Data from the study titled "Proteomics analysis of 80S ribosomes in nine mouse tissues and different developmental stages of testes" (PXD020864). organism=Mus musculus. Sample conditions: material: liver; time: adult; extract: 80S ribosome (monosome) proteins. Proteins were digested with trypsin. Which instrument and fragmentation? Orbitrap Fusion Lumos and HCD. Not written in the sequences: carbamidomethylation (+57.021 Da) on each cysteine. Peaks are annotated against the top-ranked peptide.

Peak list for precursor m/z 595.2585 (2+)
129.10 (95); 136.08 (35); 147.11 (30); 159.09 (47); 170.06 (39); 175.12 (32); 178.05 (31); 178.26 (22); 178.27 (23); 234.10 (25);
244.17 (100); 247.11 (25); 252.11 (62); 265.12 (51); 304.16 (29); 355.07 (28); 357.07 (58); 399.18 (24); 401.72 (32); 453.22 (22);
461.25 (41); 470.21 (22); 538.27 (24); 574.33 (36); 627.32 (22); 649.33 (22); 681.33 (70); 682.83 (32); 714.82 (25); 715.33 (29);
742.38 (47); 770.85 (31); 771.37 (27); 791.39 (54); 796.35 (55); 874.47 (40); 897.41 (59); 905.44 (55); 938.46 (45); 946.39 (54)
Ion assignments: 175.12 = y1+ +R; 681.33 = y6+; 796.35 = y7+ +D; 897.41 = y8+ +T; 265.12 = a2+; 136.08 = Imm-Y
Candidates:
#1 EYTDGSFTNR: strong, 90%
Mods: none
Theoretical neutral mass: 1188.5047 Da
Precursor mass error: -1.9 ppm
Bond coverage: 4 of 9
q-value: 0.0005